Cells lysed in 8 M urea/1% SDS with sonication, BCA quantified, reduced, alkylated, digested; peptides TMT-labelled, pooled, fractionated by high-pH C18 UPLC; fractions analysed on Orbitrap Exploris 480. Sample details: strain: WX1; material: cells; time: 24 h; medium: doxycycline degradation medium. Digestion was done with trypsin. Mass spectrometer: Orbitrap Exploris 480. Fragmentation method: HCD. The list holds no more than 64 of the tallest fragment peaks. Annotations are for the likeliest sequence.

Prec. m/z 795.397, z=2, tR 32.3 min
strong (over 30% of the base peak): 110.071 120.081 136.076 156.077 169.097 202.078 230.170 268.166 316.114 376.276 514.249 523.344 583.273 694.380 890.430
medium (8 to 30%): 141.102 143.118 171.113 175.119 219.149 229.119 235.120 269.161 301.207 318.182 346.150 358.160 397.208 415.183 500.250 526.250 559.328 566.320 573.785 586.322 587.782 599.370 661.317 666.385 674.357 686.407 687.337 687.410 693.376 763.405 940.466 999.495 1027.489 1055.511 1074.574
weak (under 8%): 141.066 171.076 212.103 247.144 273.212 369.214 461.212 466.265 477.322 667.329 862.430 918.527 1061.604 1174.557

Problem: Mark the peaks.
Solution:
- y1, 156.077
- y2, 269.161
- b3, 559.328
- b4, 674.357
- b6, 890.430
- b7, 1027.489
- b7^2, 514.249
- b8, 1174.557
- b8^2, 587.782
- b9^2, 661.317
- a6, 862.430
- a7, 999.495
- Imm-H, 110.071
- Imm-F, 120.081
- intact tag, 230.170

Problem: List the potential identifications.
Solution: [TMT6plex]-TIDDSEHFFLH [very high]